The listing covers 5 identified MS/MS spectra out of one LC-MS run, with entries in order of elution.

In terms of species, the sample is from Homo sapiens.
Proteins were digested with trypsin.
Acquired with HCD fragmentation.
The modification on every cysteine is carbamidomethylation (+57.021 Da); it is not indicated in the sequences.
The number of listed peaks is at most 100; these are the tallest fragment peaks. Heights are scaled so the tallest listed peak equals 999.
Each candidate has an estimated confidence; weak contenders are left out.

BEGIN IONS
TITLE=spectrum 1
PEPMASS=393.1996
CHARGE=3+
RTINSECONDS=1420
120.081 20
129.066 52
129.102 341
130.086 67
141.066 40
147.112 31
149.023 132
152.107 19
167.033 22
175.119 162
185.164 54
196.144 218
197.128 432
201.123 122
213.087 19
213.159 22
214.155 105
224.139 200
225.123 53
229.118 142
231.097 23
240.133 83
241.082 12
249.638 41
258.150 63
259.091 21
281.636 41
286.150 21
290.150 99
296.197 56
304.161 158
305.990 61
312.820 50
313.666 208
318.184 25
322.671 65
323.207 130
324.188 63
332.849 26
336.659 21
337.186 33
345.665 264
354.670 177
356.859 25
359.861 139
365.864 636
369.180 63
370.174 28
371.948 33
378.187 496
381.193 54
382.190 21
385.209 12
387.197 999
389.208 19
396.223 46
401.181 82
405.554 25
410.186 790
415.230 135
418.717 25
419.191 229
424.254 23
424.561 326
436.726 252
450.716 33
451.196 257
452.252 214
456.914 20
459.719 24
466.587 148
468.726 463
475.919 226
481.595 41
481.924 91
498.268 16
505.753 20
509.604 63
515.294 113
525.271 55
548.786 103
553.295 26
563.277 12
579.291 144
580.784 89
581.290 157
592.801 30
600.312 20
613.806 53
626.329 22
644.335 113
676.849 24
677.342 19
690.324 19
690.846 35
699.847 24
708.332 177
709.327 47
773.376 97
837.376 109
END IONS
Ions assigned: {"387.197": "precursor-H2O+++", "410.186": "y6-H2O++", "468.726": "y7++", "345.665": "y5-H2O++", "451.196": "y3+", "436.726": "y7-CH4SO++", "419.191": "y6++", "452.252": "b4-H2O+", "224.139": "b2-H2O+", "708.332": "y5+", "354.670": "y5++", "175.119": "y1+", "304.161": "y2+", "581.290": "b5-H2O+", "579.291": "y4+", "229.118": "int VE", "323.207": "b3-H2O+", "201.123": "int VE-CO", "515.294": "y4-CH4SO+", "644.335": "y5-CH4SO+", "837.376": "y6+", "214.155": "a2+", "290.150": "y4++", "773.376": "y6-CH4SO+", "322.671": "y5-CH4SO++", "324.188": "b3-NH3+", "258.150": "y4-CH4SO++", "525.271": "y8++", "185.164": "int LV-CO", "225.123": "b2-NH3+", "312.820": "y7+++", "281.636": "y4-NH3++", "459.719": "y7-H2O++", "231.097": "int EE-CO", "213.159": "int LV", "259.091": "int EE", "286.150": "y2-H2O+", "690.324": "y5-H2O+", "241.082": "int EE-H2O"}
Leading candidate: QLVEEKM(ox)ER
ID confidence: 99%
Bond coverage: 8 of 8 | Observed mass: 1176.577 Da

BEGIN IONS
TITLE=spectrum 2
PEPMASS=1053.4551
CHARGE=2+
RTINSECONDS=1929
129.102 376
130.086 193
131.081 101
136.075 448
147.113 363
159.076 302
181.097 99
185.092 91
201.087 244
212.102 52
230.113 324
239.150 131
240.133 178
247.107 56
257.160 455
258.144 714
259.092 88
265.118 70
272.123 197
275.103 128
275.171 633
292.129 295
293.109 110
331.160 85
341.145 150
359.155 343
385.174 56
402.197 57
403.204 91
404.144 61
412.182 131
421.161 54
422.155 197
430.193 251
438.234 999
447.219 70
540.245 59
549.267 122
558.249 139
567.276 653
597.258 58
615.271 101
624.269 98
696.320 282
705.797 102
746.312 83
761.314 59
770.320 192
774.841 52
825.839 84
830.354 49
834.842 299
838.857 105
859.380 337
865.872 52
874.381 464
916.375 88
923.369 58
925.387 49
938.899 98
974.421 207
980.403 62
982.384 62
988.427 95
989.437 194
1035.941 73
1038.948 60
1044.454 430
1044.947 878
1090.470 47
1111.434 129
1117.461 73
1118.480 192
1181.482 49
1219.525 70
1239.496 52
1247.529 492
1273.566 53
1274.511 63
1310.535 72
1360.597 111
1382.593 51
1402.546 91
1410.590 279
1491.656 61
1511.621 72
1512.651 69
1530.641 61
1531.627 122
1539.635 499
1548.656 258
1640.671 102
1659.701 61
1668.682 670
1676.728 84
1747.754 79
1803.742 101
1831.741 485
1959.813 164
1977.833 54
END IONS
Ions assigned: {"438.234": "y3+", "1044.947": "precursor-NH3++", "258.144": "y2-NH3+", "1668.682": "b15+", "567.276": "y4+", "275.171": "y2+", "1539.635": "b14+", "1247.529": "b12+", "1831.741": "b16+", "874.381": "y14++", "257.160": "y2-H2O+", "136.075": "imm(Y)", "1044.454": "precursor-H2O++", "129.102": "y1-H2O+", "147.113": "y1+", "359.155": "b4+", "859.380": "y6+", "230.113": "b3+", "159.076": "b2+", "834.842": "b15++", "292.129": "int YQ", "696.320": "y5+", "1410.590": "b13+", "1548.656": "y12+", "430.193": "b5+", "201.087": "int AE", "974.421": "y16++", "272.123": "int AAE", "422.155": "int EEY", "989.437": "b10+", "130.086": "y1-NH3+", "1118.480": "b11+", "770.320": "b14++", "1959.813": "b17+", "341.145": "b4-H2O+", "558.249": "b6+", "412.182": "b5-H2O+", "549.267": "y4-H2O+", "1531.627": "y12-NH3+", "1360.597": "y10+", "838.857": "y13++", "705.797": "b13++", "131.081": "a2+", "615.271": "b7+", "1803.742": "a16+", "938.899": "y15++", "624.269": "b12++", "988.427": "y7+", "916.375": "b16++", "259.092": "int EE", "331.160": "a4+", "825.839": "b15-H2O++", "1676.728": "y13+", "746.312": "b8+", "1747.754": "y14+", "1117.461": "y8+", "980.403": "b17++", "1659.701": "y13-NH3+", "404.144": "int EEY-H2O", "1530.641": "y12-H2O+", "761.314": "b14-H2O++", "540.245": "b6-H2O+", "597.258": "b7-H2O+", "402.197": "a5+", "1273.566": "y9+", "212.102": "b3-H2O+", "774.841": "y12++", "865.872": "y14-NH3++", "1382.593": "a13+", "830.354": "y13-NH3++"}
Leading candidate: SAAEAQGMSREEYEEYQK
ID confidence: 99%
Bond coverage: 16 of 17 | Observed mass: 2104.896 Da

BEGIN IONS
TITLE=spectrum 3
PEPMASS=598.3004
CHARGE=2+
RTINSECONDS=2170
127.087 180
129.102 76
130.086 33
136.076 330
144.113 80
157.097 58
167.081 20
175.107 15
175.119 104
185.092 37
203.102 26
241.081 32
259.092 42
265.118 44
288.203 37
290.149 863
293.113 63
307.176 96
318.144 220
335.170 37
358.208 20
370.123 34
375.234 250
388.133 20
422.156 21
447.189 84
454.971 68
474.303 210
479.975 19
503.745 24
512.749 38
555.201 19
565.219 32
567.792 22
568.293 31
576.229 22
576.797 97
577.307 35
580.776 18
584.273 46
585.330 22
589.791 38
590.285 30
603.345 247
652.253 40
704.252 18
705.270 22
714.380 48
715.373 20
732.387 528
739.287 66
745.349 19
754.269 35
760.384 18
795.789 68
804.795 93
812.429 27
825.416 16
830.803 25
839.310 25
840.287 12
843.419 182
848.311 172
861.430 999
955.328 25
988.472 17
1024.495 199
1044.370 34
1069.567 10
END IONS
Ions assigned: {"861.430": "y7+", "732.387": "y6+", "136.076": "imm(Y)", "375.234": "y3+", "603.345": "y5+", "318.144": "b2-NH3+", "474.303": "y4+", "1024.495": "y8+", "843.419": "y7-H2O+", "175.119": "y1+", "307.176": "a2+", "447.189": "b3-NH3+", "144.113": "a1+", "293.113": "int YE", "714.380": "y6-H2O+", "265.118": "int YE-CO", "259.092": "int EE", "589.791": "precursor-NH3++", "512.749": "y8++", "288.203": "y2+", "335.170": "b2+", "370.123": "int EEE-H2O", "241.081": "int EE-H2O", "503.745": "y8-H2O++", "585.330": "y5-H2O+", "576.229": "b4-NH3+", "705.270": "b5-NH3+", "422.156": "int YEE", "388.133": "int EEE", "358.208": "y3-NH3+"}
Leading candidate: (carb)-KYEEEVSLR
ID confidence: 95%
Bond coverage: 8 of 8 | Observed mass: 1194.586 Da

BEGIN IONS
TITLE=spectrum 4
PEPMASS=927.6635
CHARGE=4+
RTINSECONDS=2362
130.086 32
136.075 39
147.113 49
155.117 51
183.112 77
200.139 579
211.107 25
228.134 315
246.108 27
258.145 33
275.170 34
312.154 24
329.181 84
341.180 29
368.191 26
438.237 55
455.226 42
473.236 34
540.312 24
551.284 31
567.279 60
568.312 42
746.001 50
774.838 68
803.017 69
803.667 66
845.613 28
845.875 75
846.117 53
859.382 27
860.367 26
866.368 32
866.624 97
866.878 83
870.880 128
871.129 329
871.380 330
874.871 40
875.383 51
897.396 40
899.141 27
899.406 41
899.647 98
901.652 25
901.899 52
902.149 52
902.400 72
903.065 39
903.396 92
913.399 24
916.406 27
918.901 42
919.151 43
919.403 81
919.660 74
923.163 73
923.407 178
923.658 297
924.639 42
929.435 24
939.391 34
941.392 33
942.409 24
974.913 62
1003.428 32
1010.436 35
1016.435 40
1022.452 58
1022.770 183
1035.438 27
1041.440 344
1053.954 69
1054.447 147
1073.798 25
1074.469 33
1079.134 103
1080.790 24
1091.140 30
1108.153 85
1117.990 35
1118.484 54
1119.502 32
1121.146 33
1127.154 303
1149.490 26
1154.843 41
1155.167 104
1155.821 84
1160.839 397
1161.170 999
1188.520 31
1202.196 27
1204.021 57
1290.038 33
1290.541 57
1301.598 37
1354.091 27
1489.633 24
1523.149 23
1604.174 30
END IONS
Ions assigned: {"1161.170": "y33+++ isotope", "200.139": "a2+", "1160.839": "y33+++", "1041.440": "y29+++", "871.380": "y33++++ 2nd isotope", "871.129": "y33++++ isotope", "228.134": "b2+", "1127.154": "y32+++", "923.658": "precursor-NH3++++ isotope", "923.407": "precursor-NH3++++", "870.880": "y33++++", "1079.134": "y30+++", "903.396": "y24+++ isotope", "1108.153": "y31+++", "329.181": "b3+", "923.163": "precursor-H2O++++", "1053.954": "y18++", "803.017": "y21+++", "774.838": "y12++", "974.913": "y16++", "567.279": "y4+", "1290.541": "y23++ isotope", "1204.021": "y21++", "438.237": "y3+", "1118.484": "y19++ isotope", "147.113": "y1+", "455.226": "b5-H2O+", "568.312": "b6-H2O+", "874.871": "y14++", "903.065": "y24+++", "136.075": "imm(Y)", "1301.598": "b14+", "1117.990": "y19++", "1010.436": "y17++", "939.391": "y15++", "275.170": "y2+", "473.236": "b5+", "258.145": "y2-NH3+", "1290.038": "y23++", "941.392": "y25+++", "1003.428": "y27+++", "130.086": "y1-NH3+", "866.368": "y14-NH3++", "845.613": "y32++++", "246.108": "int TGS", "859.382": "y6+", "1354.091": "y24++", "860.367": "y23+++", "368.191": "b4-H2O+", "211.107": "b2-NH3+", "312.154": "b3-NH3+"}
Leading candidate: NLTGSLGGGEDKGDGDKSAAEAQ(deam)GMSREEYEEYQK
ID confidence: 99%
Bond coverage: 22 of 34 | Observed mass: 3706.625 Da

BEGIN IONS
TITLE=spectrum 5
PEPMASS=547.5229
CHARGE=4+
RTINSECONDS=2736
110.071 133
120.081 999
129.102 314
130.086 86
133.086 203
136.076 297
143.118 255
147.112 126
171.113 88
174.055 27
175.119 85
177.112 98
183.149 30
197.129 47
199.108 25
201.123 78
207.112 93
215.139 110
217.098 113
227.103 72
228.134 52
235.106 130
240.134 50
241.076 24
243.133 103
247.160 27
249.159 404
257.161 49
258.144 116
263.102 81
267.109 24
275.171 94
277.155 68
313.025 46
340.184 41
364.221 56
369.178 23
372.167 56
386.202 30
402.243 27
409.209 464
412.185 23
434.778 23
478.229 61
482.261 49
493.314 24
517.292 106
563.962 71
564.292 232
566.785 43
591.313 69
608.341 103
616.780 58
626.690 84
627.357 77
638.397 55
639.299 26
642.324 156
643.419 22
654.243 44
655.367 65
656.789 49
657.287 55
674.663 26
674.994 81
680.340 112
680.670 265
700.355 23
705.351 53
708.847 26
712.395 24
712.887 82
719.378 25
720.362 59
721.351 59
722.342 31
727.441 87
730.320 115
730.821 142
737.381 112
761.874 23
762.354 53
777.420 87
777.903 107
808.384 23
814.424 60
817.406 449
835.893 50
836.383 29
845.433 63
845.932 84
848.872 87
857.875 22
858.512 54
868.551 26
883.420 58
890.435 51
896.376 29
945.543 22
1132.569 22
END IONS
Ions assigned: {"120.081": "imm(F)", "129.102": "y1-H2O+", "680.670": "b17+++", "564.292": "y14+++ isotope", "730.821": "b12++ isotope", "110.071": "imm(H)", "235.106": "a2+", "147.112": "y1+", "258.144": "y2-NH3+", "730.320": "b12++", "680.340": "y17+++", "517.292": "y4+", "275.171": "y2+", "727.441": "y6+", "130.086": "y1-NH3+", "845.932": "y14++ isotope", "263.102": "b2+", "563.962": "y14+++", "655.367": "y11++", "845.433": "y14++", "883.420": "b15-NH3++", "372.167": "int SFH", "364.221": "y6++", "257.161": "y2-H2O+", "386.202": "y3-H2O+", "712.395": "y12++"}
Leading candidate: FDSFHENTRPPMPILEQK with an M+1 precursor
ID confidence: 85%
Bond coverage: 9 of 17 | Observed mass: 2186.062 Da (M+1 peak)